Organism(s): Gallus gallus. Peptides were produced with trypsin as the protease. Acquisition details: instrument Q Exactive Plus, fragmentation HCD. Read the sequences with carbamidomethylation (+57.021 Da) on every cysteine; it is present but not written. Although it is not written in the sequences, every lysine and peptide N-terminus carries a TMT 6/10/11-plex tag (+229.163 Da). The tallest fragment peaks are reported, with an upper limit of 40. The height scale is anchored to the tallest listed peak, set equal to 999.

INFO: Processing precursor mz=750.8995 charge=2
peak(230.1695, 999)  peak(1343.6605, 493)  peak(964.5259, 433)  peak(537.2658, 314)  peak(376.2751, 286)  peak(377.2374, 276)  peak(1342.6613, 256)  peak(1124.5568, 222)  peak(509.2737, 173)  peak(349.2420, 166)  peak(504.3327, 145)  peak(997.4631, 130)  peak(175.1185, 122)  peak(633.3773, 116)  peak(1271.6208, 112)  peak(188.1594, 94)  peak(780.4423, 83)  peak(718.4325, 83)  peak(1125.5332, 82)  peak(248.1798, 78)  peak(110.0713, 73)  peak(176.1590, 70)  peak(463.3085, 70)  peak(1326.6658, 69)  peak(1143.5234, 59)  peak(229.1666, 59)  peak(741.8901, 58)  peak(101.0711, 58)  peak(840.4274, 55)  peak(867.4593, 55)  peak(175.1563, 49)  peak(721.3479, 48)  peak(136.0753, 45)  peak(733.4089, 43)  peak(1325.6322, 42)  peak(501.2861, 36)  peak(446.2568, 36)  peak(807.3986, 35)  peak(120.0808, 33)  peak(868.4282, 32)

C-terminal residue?
Lysine (K).

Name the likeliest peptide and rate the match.
FCPSFEQK
ID confidence: confident
Alternative assignments: -

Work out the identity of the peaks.
imm Q at 101.0711, imm F at 120.0808, whole tag at 230.1695, a1+ at 349.2420, y1+ at 376.2751, b1+ at 377.2374, y2+ at 504.3327, a2+ at 509.2737, b2+ at 537.2658, y3+ at 633.3773, b4+ at 721.3479, precursor-H2O++ at 741.8901, y4+ at 780.4423, y6+ at 964.5259, b6+ at 997.4631, y7+ at 1124.5568

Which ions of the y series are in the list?
y1, y2, y3, y4, y6 and y7.

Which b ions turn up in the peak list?
b1, b2, b4 and b6.